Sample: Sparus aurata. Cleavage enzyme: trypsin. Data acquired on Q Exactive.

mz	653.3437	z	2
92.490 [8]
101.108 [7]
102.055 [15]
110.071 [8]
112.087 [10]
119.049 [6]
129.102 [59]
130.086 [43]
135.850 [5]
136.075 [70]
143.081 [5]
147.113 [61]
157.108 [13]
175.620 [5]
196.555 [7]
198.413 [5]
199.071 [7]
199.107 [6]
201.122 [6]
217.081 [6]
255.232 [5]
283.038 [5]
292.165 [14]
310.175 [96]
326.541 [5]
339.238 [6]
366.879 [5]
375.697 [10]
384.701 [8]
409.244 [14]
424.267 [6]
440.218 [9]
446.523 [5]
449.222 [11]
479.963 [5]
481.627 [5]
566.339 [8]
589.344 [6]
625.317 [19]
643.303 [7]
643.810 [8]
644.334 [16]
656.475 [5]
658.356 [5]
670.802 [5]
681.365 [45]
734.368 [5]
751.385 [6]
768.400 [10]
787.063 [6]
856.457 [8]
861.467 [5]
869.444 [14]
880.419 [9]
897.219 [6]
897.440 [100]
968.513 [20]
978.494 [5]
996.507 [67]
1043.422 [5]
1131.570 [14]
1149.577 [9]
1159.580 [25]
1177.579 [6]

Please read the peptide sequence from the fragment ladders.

The neutral mass of the precursor (m/z 653.3437, 2+) is 1304.673 Da.

y ions, from the C-terminus, starting at water plus a proton (19.018):
y1 147.113: +128.095 = K
y2 310.175: +163.062 = Y
y3 409.244: +99.069 = V
y5 625.317: +216.073 = a gap, perhaps D + T, or E + S
y 1149.577: +524.260 = a gap that this step does not resolve
MH+ - last y ion: 156.10 = R

Stepping through the b ions from the N-terminus, beginning from a proton (1.007):
b 424.267: +423.260 = a gap that this step does not resolve
b 566.339: +142.072 = possibly A + A
b 681.365: +115.026 = D
b 768.400: +87.035 = S
b 897.440: +129.040 = E
b 996.507: +99.067 = V
b 1159.580: +163.073 = Y
Beyond the last b ion, up to the whole peptide (MH+, less water): 128.09 = K

From b 424.267, y 1149.577 and the neutral mass: 267.16 = a gap that this step does not resolve

These steps get as far as R[gap 267.16][gap 142.072]DSEVYK, leaving the gaps open.

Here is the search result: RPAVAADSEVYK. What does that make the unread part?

PAV accounts for the 267.16 gap (calc. 267.158).
AA accounts for the 142.072 gap (calc. 142.074).
The peptide's calculated mass is 1304.672 Da.

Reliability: 0.99
Marked peaks:
y1 +K	147.113
y2 +Y	310.175
y3 +V	409.244
y5 +SE	625.317
y11	1149.577
b4	424.267
b6 +AA	566.339
b7 +D	681.365
b8 +S	768.400
b8^2	384.701
b9 +E	897.440
b9^2	449.222
b10 +V	996.507
b11 +Y	1159.580
y1-H2O	129.102
y1-NH3	130.086
y2-H2O	292.165
y11-H2O	1131.570
b8-H2O^2	375.697
b9-NH3	880.419
b9-H2O^2	440.218
b10-H2O	978.494
a9	869.444
a10	968.513
precursor-H2O^2	644.334
internal AA	143.081
internal SE-H2O	199.071
internal SE	217.081
Imm-K	101.108
Imm-E	102.055
Imm-R-NH3	112.087
Imm-Y	136.075